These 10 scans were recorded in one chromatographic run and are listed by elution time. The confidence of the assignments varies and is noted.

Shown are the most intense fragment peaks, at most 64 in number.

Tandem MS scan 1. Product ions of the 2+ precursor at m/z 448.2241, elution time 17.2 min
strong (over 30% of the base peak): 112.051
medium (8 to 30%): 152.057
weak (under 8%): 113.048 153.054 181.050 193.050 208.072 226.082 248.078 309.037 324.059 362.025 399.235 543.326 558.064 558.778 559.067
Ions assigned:
| m/z | ion |
|---|---|
| 543.326 | y5 |
| 399.235 | p-H3PO4^2 |
Best match: KGS(+79.97)PGLTR
Estimated confidence: low
Precursor neutral mass: 894.434 Da

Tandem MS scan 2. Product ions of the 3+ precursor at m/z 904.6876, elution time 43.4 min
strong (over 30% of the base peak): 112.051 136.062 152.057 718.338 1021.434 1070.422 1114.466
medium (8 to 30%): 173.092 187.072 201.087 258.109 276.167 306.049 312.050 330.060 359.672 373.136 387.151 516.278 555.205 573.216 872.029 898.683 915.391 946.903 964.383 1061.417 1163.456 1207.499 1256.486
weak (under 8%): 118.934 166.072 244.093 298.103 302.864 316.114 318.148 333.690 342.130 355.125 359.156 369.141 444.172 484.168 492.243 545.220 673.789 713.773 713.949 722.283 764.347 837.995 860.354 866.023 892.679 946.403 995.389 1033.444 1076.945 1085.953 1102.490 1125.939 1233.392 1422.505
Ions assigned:
| m/z | ion |
|---|---|
| 276.167 | y2 +TR |
| 492.243 | y4 +SE |
| 718.338 | y6 +PE |
| 359.672 | y6^2 |
| 1033.444 | y9 +EGE |
| 713.773 | y12^2 +PES(+79.97) |
| 964.383 | y16^2 |
| 1070.422 | y18^2 +PD |
| 1163.456 | y20^2 +GE |
| 1256.486 | y22^2 +GE |
| 837.995 | y22^3 |
| 201.087 | b2 +AE |
| 258.109 | b3 +G |
| 387.151 | b4 +E |
| 444.172 | b5 +G |
| 573.216 | b6 +E |
| 915.391 | y16-H3PO4^2 |
| 1021.434 | y18-H3PO4^2 |
| 1061.417 | y18-H2O^2 |
| 1085.953 | y19-H3PO4^2 |
| 1125.939 | y19-H2O^2 |
| 1114.466 | y20-H3PO4^2 |
| 1207.499 | y22-H3PO4^2 |
| 369.141 | b4-H2O |
| 555.205 | b6-H2O |
| 173.092 | a2 |
| 359.156 | a4 |
| 545.220 | a6 |
| 872.029 | p-H3PO4^3 |
| 898.683 | p-H2O^3 |
| 187.072 | EG internal |
| 244.093 | GEG internal |
| 298.103 | EGE-H2O internal |
| 316.114 | EGE internal |
| 342.130 | EPD internal |
| 373.136 | EGEG internal |
Best match: AEGEGEPDSEREPES(+79.97)EGEPESETR
Estimated confidence: low
Other contenders: AEGEGEPDS(+79.97)EREPESEGEPESETR [very low]
Localization is not certain.
Protein: Transcription elongation factor A protein-like 2 (TCEAL2, Q9H3H9)
Precursor neutral mass: 2711.041 Da

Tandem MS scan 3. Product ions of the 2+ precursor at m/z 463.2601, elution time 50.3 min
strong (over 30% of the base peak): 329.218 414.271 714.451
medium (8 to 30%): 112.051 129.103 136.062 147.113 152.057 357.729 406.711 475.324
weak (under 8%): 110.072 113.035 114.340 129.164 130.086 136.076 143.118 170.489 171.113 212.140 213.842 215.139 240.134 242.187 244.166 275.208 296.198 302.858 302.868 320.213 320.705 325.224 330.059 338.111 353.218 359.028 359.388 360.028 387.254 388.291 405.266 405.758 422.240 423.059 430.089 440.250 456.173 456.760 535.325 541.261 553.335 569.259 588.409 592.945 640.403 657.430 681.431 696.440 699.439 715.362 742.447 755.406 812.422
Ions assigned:
| m/z | ion |
|---|---|
| 147.113 | y1 +K |
| 275.208 | y2 +K |
| 388.291 | y3 +L |
| 475.324 | y4 +S |
| 588.409 | y5 +L |
| 755.406 | y6 +S(+79.97) |
| 812.422 | y7 +G |
| 171.113 | b2 +LG |
| 338.111 | b3 +S(+79.97) |
| 129.103 | y1-H2O |
| 130.086 | y1-NH3 |
| 657.430 | y6-H3PO4 |
| 329.218 | y6-H3PO4^2 |
| 714.451 | y7-H3PO4 |
| 357.729 | y7-H3PO4^2 |
| 240.134 | b3-H3PO4 |
| 353.218 | b4-H3PO4 |
| 440.250 | b5-H3PO4 |
| 553.335 | b6-H3PO4 |
| 681.431 | b7-H3PO4 |
| 143.118 | a2 |
| 414.271 | p-H3PO4^2 |
| 242.187 | LK internal |
Best match: LGS(+79.97)LSLKK
Estimated confidence: very high
Mass error: +1.2 ppm
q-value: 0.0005
Precursor neutral mass: 924.506 Da

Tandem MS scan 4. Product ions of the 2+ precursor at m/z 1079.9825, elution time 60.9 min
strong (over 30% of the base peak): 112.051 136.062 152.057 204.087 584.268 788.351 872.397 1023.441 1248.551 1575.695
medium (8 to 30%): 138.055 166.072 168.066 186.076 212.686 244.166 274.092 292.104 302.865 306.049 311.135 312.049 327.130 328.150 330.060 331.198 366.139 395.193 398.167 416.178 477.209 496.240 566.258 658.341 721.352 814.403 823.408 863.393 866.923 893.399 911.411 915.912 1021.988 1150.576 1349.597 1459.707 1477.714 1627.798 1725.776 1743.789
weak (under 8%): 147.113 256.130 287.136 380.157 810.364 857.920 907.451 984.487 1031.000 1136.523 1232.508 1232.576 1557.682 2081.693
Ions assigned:
| m/z | ion |
|---|---|
| 147.113 | y1 +K |
| 244.166 | y2 +P |
| 331.198 | y3 +S |
| 658.341 | y6 +PET |
| 1023.441 | y9 +PTS(+79.97) |
| 1248.551 | y11 +PQ |
| 1349.597 | y12 +T |
| 1575.695 | y14 +PE |
| 788.351 | y14^2 |
| 1743.789 | y16 +PA |
| 872.397 | y16^2 |
| 915.912 | y17^2 +S |
| 416.178 | b5 |
| 584.268 | b7 +PA |
| 810.364 | b9 +PE |
| 911.411 | b10 +T |
| 1136.523 | b12 +PQ |
| 1150.576 | y11-H3PO4 |
| 1477.714 | y14-H3PO4 |
| 1557.682 | y14-H2O |
| 1725.776 | y16-H2O |
| 823.408 | y16-H3PO4^2 |
| 863.393 | y16-H2O^2 |
| 866.923 | y17-H3PO4^2 |
| 311.135 | b4-H2O |
| 398.167 | b5-H2O |
| 566.258 | b7-H2O |
| 893.399 | b10-H2O |
| 1031.000 | p-H3PO4^2 |
| 256.130 | ASP internal |
| 287.136 | GAAS internal |
| 328.150 | PET internal |
| 395.193 | PAPE internal |
| 496.240 | PAPET internal |
Best match: EGAASPAPETPQPTS(+79.97)PETSPK
Estimated confidence: high
Other contenders: EGAASPAPETPQPT(+79.97)SPETSPK [very low]
Localization is not certain.
Mass error: +1.7 ppm
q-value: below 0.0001
Protein: Coiled-coil domain-containing protein 9 (CCDC9, Q9Y3X0)
Precursor neutral mass: 2157.950 Da

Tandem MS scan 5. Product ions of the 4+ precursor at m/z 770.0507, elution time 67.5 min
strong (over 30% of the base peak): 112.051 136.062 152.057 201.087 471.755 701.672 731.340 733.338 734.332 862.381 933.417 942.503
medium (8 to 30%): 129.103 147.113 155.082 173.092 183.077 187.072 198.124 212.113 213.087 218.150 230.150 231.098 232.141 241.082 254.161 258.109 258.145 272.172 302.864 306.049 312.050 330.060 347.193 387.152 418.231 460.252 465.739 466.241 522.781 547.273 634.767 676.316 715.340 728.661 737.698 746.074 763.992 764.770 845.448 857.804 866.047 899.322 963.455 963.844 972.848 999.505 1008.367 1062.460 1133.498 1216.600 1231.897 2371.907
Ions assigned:
| m/z | ion |
|---|---|
| 147.113 | y1 +K |
| 218.150 | y2 +A |
| 347.193 | y3 +E |
| 418.231 | y4 +A |
| 547.273 | y5 +E |
| 676.316 | y6 +E |
| 733.338 | y7 +G |
| 862.381 | y8 +E |
| 933.417 | y9 +A |
| 1062.460 | y10 +E |
| 1133.498 | y11 +A |
| 187.072 | b2 +EG |
| 764.770 | b13^2 |
| 857.804 | b15^2 +GE |
| 972.848 | b17^2 +TE |
| 1008.367 | b18^2 +A |
| 129.103 | y1-H2O |
| 899.322 | b16-H2O^2 |
| 963.844 | b17-H2O^2 |
| 258.109 | AEG internal |
| 387.152 | EQE internal |
Best match: EGSS(+79.97)EKEEGEQEEGETEAEAEGEEAEAK
Estimated confidence: low
Other contenders: EGS(+79.97)SEKEEGEQEEGETEAEAEGEEAEAK [low]
Localization is not certain.
Protein: Neurofilament medium polypeptide (NEFM, P07197)
Precursor neutral mass: 3076.174 Da

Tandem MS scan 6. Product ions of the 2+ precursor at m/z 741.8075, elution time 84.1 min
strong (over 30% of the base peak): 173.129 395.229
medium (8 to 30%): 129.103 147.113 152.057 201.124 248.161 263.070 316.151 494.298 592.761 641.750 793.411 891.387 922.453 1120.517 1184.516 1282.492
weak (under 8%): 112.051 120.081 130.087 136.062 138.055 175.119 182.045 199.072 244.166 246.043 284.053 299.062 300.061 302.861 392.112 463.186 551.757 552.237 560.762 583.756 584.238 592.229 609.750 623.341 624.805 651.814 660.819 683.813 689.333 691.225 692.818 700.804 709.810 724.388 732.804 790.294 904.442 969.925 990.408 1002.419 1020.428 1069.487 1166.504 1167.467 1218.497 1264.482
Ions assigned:
| m/z | ion |
|---|---|
| 147.113 | y1 +K |
| 248.161 | y2 +T |
| 395.229 | y3 +F |
| 494.298 | y4 +V |
| 623.341 | y5 +E |
| 724.388 | y6 +T |
| 891.387 | y7 +S(+79.97) |
| 1020.428 | y8 +E |
| 1167.467 | y9 +M(+15.99) |
| 584.238 | y9^2 |
| 1282.492 | y10 +D |
| 641.750 | y10^2 |
| 201.124 | b2 +TV |
| 316.151 | b3 +D |
| 463.186 | b4 +M(+15.99) |
| 592.229 | b5 +E |
| 129.103 | y1-H2O |
| 130.087 | y1-NH3 |
| 793.411 | y7-H3PO4 |
| 922.453 | y8-H3PO4 |
| 1002.419 | y8-H2O |
| 1069.487 | y9-H3PO4 |
| 552.237 | y9-CH4SO^2 |
| 1184.516 | y10-H3PO4 |
| 1218.497 | y10-CH4SO |
| 1264.482 | y10-H2O |
| 592.761 | y10-H3PO4^2 |
| 609.750 | y10-CH4SO^2 |
| 990.408 | b9-H3PO4 |
| 173.129 | a2 |
| 692.818 | p-H3PO4^2 |
| 709.810 | p-CH4SO^2 |
| 732.804 | p-H2O^2 |
| 263.070 | DM(+15.99) internal |
| 392.112 | DM(+15.99)E internal |
| 120.081 | imm F |
Best match: TVDM(+15.99)ES(+79.97)TEVFTK
Estimated confidence: very high
Mass error: +0.5 ppm
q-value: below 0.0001
Protein: Alpha-S2-casein (CSN1S2, P02663)
Precursor neutral mass: 1481.600 Da

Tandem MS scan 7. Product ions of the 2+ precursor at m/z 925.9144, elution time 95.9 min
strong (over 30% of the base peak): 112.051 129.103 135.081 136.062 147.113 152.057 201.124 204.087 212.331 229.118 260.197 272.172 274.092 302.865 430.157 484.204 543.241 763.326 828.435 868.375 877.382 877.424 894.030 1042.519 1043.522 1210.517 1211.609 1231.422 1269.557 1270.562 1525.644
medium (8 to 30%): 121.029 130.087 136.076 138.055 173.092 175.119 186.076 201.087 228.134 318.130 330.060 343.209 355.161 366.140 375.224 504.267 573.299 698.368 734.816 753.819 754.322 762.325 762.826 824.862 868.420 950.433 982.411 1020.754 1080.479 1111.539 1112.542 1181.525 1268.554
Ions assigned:
| m/z | ion |
|---|---|
| 175.119 | y1 +R |
| 272.172 | y2 +P |
| 343.209 | y3 +A |
| 573.299 | y5 +TE |
| 1042.519 | y10 |
| 430.157 | b5 |
| 543.241 | b6 +L |
| 1111.539 | y11-H3PO4 |
Best match: DGGEALVS(+79.97)PDGTVTEAPR
Estimated confidence: high
Mass error: +2.6 ppm
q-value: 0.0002
Protein: Adenosylhomocysteinase 3 (AHCYL2, Q96HN2)
Precursor neutral mass: 1849.814 Da

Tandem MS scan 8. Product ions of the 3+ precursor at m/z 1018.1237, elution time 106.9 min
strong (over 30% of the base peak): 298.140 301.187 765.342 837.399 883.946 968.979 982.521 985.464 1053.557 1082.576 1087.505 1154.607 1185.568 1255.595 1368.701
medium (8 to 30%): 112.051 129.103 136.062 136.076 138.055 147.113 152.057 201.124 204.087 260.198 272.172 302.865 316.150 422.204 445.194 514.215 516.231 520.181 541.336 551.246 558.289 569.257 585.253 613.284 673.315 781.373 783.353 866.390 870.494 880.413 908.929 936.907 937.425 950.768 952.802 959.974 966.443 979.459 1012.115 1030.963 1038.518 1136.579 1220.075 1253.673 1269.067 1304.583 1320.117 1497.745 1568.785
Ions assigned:
| m/z | ion |
|---|---|
| 147.113 | y1 +K |
| 260.198 | y2 +L |
| 541.336 | y5 +PSP |
| 870.494 | y8 +SLE |
| 1082.576 | y10 +PD |
| 908.929 | y16^2 |
| 966.443 | y17^2 +D |
| 1030.963 | y18^2 +E |
| 1087.505 | y19^2 +L |
| 1185.568 | y21^2 +PV |
| 1269.067 | y22^2 +S(+79.97) |
| 1304.583 | y23^2 +A |
| 950.768 | y25^3 +LE |
| 316.150 | b3 +DSL |
| 445.194 | b4 +E |
| 516.231 | b5 +A |
| 129.103 | y1-H2O |
| 1038.518 | y19-H3PO4^2 |
| 1136.579 | y21-H3PO4^2 |
| 1220.075 | y22-H3PO4^2 |
| 1255.595 | y23-H3PO4^2 |
| 1320.117 | y24-H3PO4^2 |
| 298.140 | b3-H2O |
| 585.253 | b6-H3PO4 |
| 781.373 | b8-H3PO4 |
| 936.907 | b17-H3PO4^2 |
| 985.464 | p-H3PO4^3 |
| 1012.115 | p-H2O^3 |
Best match: DSLEAS(+79.97)PVLEDNSSHKT(+79.97)PDSLEPSPLK
Estimated confidence: low
Other contenders: DSLEAS(+79.97)PVLEDNSS(+79.97)HKTPDSLEPSPLK [very low]; DSLEAS(+79.97)PVLEDNS(+79.97)SHKTPDSLEPSPLK [very low]
Localization is not certain.
Protein: Ankyrin-2 (ANK2, Q01484)
Precursor neutral mass: 3051.349 Da

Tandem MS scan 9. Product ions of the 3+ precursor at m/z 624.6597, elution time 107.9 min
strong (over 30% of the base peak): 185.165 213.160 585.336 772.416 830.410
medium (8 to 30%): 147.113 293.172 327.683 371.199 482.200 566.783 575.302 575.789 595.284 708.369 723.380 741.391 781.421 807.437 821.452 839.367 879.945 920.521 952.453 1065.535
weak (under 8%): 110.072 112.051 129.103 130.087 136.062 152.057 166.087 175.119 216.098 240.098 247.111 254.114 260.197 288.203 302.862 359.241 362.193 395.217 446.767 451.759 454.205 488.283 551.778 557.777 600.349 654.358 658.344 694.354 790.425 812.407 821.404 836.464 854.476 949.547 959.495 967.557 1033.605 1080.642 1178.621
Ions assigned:
| m/z | ion |
|---|---|
| 175.119 | y1 +R |
| 288.203 | y2 +L |
| 359.241 | y3 +A |
| 488.283 | y4 +E |
| 585.336 | y5 +P |
| 293.172 | y5^2 |
| 839.367 | y7 +SS(+79.97) |
| 952.453 | y8 +L |
| 1065.535 | y9 +L |
| 1178.621 | y10 +L |
| 658.344 | y11^2 +H |
| 830.410 | y14^2 +SQE |
| 879.945 | y15^2 +V |
| 213.160 | b2 +LV |
| 694.354 | b6 |
| 807.437 | b7 +L |
| 920.521 | b8 +L |
| 1033.605 | b9 +L |
| 654.358 | y6-H3PO4 |
| 327.683 | y6-H3PO4^2 |
| 741.391 | y7-H3PO4 |
| 371.199 | y7-H3PO4^2 |
| 854.476 | y8-H3PO4 |
| 967.557 | y9-H3PO4 |
| 1080.642 | y10-H3PO4 |
| 781.421 | y14-H3PO4^2 |
| 821.404 | y14-H2O^2 |
| 395.217 | b7-H2O^2 |
| 451.759 | b8-H2O^2 |
| 185.165 | a2 |
| 216.098 | SQ internal |
| 482.200 | SQEH internal |
| 110.072 | imm H |
Best match: LVSQEHLLLSS(+79.97)PEALR
Estimated confidence: very high
Mass error: +1.0 ppm
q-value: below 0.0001
Protein: Protein shisa-7 (SHISA7, A6NL88)
Precursor neutral mass: 1870.957 Da

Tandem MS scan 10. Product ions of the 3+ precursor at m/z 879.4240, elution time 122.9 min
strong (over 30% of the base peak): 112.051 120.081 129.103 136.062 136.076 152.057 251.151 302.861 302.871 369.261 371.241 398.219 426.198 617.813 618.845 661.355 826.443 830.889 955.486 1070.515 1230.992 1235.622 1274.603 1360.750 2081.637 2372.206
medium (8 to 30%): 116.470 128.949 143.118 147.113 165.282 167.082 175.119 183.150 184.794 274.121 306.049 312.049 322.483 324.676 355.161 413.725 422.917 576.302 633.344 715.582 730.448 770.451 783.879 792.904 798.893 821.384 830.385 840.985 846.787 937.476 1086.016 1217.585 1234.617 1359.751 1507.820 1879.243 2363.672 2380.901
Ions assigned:
| m/z | ion |
|---|---|
| 175.119 | y1 +R |
| 371.241 | y3 +PV |
| 826.443 | y7 |
| 413.725 | y7^2 |
| 955.486 | y8 +E |
| 1070.515 | y9 +D |
| 1217.585 | y10 +F |
| 1274.603 | y11 +G |
| 369.261 | b3 +VLR |
| 783.879 | b15^2 |
| 937.476 | y8-H2O |
| 576.302 | b12-H3PO4^2 |
| 661.355 | b14-H3PO4^2 |
| 355.161 | EQP internal |
| 120.081 | imm F |
Best match: VLRPPGGGS(+79.97)NFSLGFDEPTEQPVR
Estimated confidence: low
Other contenders: VLRPPGGGSNFS(+79.97)LGFDEPTEQPVR [very low]
Localization is not certain.
Protein: Jupiter microtubule associated homolog 1 (JPT1, Q9UK76)
Precursor neutral mass: 2635.250 Da

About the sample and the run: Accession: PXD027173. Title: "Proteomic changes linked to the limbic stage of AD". organism=Homo sapiens. The sample: material: brain tissue, entorhinal cortex; clinical group: Alzheimer's disease (Braak stage III-IV); extract: Fe(III)-IMAC phosphopeptide enrichment. Protease for the digest: trypsin. The instrument in this experiment was Q Exactive HF; ions were fragmented by HCD.